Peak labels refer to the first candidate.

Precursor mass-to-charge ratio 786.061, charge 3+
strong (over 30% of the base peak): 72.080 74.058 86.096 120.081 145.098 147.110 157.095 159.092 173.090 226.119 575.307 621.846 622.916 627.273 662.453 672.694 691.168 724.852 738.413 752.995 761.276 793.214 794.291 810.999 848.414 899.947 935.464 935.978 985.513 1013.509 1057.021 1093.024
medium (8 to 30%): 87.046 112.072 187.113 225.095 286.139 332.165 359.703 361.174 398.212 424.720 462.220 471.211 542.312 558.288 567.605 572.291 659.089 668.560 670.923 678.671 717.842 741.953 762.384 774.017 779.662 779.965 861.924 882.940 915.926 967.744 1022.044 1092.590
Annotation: 72.080 [V immonium], 86.096 [L/I immonium], 120.081 [F immonium], 145.098 [a2], 159.092 [W immonium], 173.090 [b2], 226.119 [b3-H2O], 286.139 [internal-PTS], 424.720 [y7++], 558.288 [b7], 575.307 [y5], 762.384 [y22+++], 848.414 [y7], 899.947 [y16++], 935.464 [y17++], 1013.509 [y19++], 1057.021 [y20++]
Peptide: ATASGVATRPTSGGFFSWLTGER (prob. 0.90)
Modified residues: none | Formula: C104H158N30O33 | Theoretical neutral mass: 2355.1608 Da | Backbone bonds with an ion: 8 of 22 | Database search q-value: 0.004 | From protein: Complex III subunit II (L484_026297, W9RH22) | Neutral mass: 2355.161 Da | Order taken from the database: G5-V6, T8-F16, S17-W18, L19-R23

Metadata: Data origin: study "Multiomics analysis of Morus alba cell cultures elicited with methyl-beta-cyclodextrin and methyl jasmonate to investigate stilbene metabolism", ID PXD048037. Species: Morus alba. Lyophilized cells washed, phenol protein extraction, methanol/ammonium acetate precipitation, trypsin digestion, C18 cleanup; Agilent 1290 UHPLC with AdvanceBio Peptide mapping column, 3-40% ACN gradient, 6550 iFunnel Q-TOF, Auto MS/MS top 20, label-free. The sample: material: suspension culture cells; extract: total protein, phenol extraction, tryptic digest; time: 24 h. Digestion: trypsin. Acquired on 6550 iFunnel Q-TOF LC/MS with CID.